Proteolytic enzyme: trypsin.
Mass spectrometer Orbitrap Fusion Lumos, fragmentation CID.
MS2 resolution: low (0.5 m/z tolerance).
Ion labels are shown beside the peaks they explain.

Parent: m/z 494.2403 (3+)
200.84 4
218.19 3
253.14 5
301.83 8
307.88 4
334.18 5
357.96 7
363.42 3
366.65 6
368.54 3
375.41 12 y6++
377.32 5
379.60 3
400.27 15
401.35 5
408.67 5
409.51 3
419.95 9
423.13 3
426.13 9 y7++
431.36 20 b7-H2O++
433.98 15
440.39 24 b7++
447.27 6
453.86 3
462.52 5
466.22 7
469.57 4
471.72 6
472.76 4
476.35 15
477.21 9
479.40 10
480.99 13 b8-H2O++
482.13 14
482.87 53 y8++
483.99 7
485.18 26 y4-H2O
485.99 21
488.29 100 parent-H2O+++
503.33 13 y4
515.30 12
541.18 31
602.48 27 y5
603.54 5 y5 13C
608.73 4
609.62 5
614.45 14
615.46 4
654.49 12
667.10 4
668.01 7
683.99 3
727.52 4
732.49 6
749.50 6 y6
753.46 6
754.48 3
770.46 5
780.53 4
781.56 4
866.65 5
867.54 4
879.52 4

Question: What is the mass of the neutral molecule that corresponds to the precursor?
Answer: From (m/z − 1.00728) × 3 we get 1479.699 Da.

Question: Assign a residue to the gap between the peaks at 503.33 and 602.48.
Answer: Taking the difference yields 99.15, in agreement with valine (V), residue mass 99.07.

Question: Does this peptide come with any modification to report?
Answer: No modification to report.

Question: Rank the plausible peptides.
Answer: QHSYDTFVDLQK (prob. 99%)

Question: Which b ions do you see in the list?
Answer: b7.

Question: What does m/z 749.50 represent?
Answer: The peak at m/z 749.50 is the ion y6, which here means the last 6 residues (FVDLQK), charge 1+.